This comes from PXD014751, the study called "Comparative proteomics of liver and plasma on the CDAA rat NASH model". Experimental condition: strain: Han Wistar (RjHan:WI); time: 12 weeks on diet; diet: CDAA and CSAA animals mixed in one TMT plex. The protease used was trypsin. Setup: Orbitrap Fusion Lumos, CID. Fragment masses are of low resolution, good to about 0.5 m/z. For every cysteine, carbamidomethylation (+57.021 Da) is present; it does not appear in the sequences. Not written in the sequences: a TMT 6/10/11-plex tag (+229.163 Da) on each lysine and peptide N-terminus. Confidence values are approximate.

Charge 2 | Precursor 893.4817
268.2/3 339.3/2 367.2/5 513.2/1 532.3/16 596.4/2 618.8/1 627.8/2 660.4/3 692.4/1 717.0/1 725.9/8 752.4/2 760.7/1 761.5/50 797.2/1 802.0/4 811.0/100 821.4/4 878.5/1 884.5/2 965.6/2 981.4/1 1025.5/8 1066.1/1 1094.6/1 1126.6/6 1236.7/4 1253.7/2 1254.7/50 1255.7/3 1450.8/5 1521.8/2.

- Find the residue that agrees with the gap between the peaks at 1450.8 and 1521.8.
  Gap: 71.0 | Match: alanine (A) | Residue mass: 71.0

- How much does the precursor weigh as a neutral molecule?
  Using (m/z − 1.00728) × 2, the mass is 1784.949 Da.

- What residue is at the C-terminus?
  Residue: phenylalanine (F).

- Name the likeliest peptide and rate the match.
  YVSLEGFTQPVAVF
Estimated probability: 99%
Not ruled out: none

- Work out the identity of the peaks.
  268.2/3 [none] 339.3/2 [none] 367.2/5 [none] 513.2/1 [none] 532.3/16 [y5] 596.4/2 [none] 618.8/1 [none] 627.8/2 [none] 660.4/3 [y6] 692.4/1 [none] 717.0/1 [none] 725.9/8 [none] 752.4/2 [none] 760.7/1 [none] 761.5/50 [y7] 797.2/1 [none] 802.0/4 [none] 811.0/100 [none] 821.4/4 [b5] 878.5/1 [b6] 884.5/2 [none] 965.6/2 [none] 981.4/1 [none] 1025.5/8 [b7] 1066.1/1 [none] 1094.6/1 [none] 1126.6/6 [b8] 1236.7/4 [b9-H2O] 1253.7/2 [none] 1254.7/50 [b9] 1255.7/3 [b9+i] 1450.8/5 [b11] 1521.8/2 [b12].

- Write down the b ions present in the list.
  b5, b6, b7, b8, b9, b11 and b12.

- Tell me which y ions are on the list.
  y5, y6 and y7.

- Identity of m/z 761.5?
  The identity of the m/z 761.5 peak is y7: the last 7 residues (TQPVAVF), charge 1+.